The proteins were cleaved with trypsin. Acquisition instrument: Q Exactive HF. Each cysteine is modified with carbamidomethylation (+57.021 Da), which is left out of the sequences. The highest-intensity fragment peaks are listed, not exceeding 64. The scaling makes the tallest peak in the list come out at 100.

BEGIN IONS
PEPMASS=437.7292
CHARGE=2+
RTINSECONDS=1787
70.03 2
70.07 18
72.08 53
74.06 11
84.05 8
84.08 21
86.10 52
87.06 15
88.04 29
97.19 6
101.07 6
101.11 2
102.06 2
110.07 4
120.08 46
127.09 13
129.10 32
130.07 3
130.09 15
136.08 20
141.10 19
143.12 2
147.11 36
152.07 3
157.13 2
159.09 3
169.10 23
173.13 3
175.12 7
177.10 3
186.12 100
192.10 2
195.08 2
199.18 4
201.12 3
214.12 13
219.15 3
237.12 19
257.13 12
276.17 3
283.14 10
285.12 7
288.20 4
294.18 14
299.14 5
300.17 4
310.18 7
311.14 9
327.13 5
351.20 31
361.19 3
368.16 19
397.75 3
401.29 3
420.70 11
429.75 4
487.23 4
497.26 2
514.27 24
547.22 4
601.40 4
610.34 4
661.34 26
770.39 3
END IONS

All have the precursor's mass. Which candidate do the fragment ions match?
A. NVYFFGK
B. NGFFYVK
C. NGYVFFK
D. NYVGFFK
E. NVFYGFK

Selected: E, NVFYGFK.

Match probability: 0.99
Fragment matches:
  186.12 a2
  72.08 Imm-V
  120.08 Imm-F
  147.11 y1
  129.10 y1-H2O
  351.20 y3
  661.34 y5
  514.27 y4
  84.08 Imm-K-NH3
  136.08 Imm-Y
  368.16 FYG internal
  87.06 a1
  130.09 y1-NH3
  294.18 y2
  214.12 b2
  283.14 FY-CO internal
  311.14 FY internal
  276.17 y2-H2O
  361.19 b3
  101.11 Imm-K